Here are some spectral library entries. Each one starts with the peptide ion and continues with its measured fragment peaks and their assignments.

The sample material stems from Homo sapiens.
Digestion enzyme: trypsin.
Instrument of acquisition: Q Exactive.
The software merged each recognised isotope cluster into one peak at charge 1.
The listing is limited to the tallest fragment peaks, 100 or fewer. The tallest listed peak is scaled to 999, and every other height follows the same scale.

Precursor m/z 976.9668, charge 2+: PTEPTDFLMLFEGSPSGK
m/z 147.112 intensité 28 y1
m/z 159.091 intensité 22
m/z 169.096 intensité 16
m/z 171.112 intensité 143 a2
m/z 181.096 intensité 326 b2-H2O
m/z 186.122 intensité 22 y2-H2O
m/z 199.107 intensité 181 b2
m/z 201.122 intensité 21
m/z 204.133 intensité 61 y2
m/z 221.102 intensité 48
m/z 233.164 intensité 23 int FL-CO
m/z 244.164 intensité 16
m/z 249.097 intensité 234
m/z 249.121 intensité 21 int FE-CO
m/z 261.159 intensité 46 int FL
m/z 270.145 intensité 24
m/z 277.116 intensité 17 int FE
m/z 282.144 intensité 27
m/z 291.164 intensité 55 y3
m/z 292.128 intensité 19
m/z 300.154 intensité 18 a3
m/z 310.138 intensité 489 b3-H2O
m/z 314.132 intensité 160 int PTD
m/z 328.148 intensité 303 b3
m/z 370.206 intensité 47 y4-H2O
m/z 376.185 intensité 29 int DFL
m/z 388.216 intensité 494 y4
m/z 390.203 intensité 16 int LFE
m/z 396.164 intensité 194
m/z 425.164 intensité 91
m/z 433.207 intensité 51
m/z 439.257 intensité 18
m/z 454.225 intensité 18
m/z 461.201 intensité 90 int PTDF
m/z 475.248 intensité 68 y5
m/z 508.232 intensité 16 b5-H2O
m/z 514.261 intensité 22 y6-H2O
m/z 526.249 intensité 21 b5
m/z 532.270 intensité 252 y6
m/z 544.233 intensité 19
m/z 564.251 intensité 45
m/z 572.231 intensité 69
m/z 574.288 intensité 102 y11-H2O(2+)
m/z 595.271 intensité 26
m/z 623.267 intensité 23 b6-H2O
m/z 641.274 intensité 166 b6
m/z 643.300 intensité 23 y7-H2O
m/z 647.288 intensité 62
m/z 661.311 intensité 255 y7
m/z 665.297 intensité 18
m/z 685.318 intensité 68
m/z 703.334 intensité 16
m/z 705.325 intensité 69 int PTDFLM
m/z 721.343 intensité 47
m/z 760.359 intensité 17
m/z 770.327 intensité 22 b7-H2O
m/z 788.346 intensité 17 b7
m/z 790.381 intensité 22
m/z 804.379 intensité 19
m/z 808.379 intensité 425 y8
m/z 813.401 intensité 182 y15(2+)
m/z 813.891 intensité 108
m/z 816.353 intensité 20
m/z 818.404 intensité 95
m/z 851.448 intensité 17
m/z 874.425 intensité 18
m/z 883.408 intensité 27 b8-H2O
m/z 901.430 intensité 27 b8
m/z 903.448 intensité 19 y9-H2O
m/z 921.463 intensité 337 y9
m/z 923.481 intensité 24
m/z 947.461 intensité 37
m/z 965.478 intensité 63
m/z 969.455 intensité 19
m/z 1032.471 intensité 49 b9
m/z 1034.490 intensité 28 y10-H2O
m/z 1048.531 intensité 19
m/z 1052.501 intensité 519 y10
m/z 1102.590 intensité 18
m/z 1103.550 intensité 23
m/z 1145.549 intensité 21 b10
m/z 1165.580 intensité 287 y11
m/z 1203.577 intensité 103
m/z 1207.558 intensité 19
m/z 1238.577 intensité 24
m/z 1278.616 intensité 19
m/z 1289.691 intensité 286
m/z 1312.650 intensité 362 y12
m/z 1315.698 intensité 18
m/z 1427.689 intensité 96 y13
m/z 1528.717 intensité 120 y14
m/z 1558.833 intensité 106
m/z 1559.814 intensité 88
m/z 1607.762 intensité 24 y15-H2O
m/z 1625.775 intensité 999 y15
m/z 1627.770 intensité 288
m/z 1754.805 intensité 56 y16
m/z 1855.869 intensité 24 y17
m/z 1934.927 intensité 63
m/z 1952.920 intensité 779 precursor
Match confidence: 99%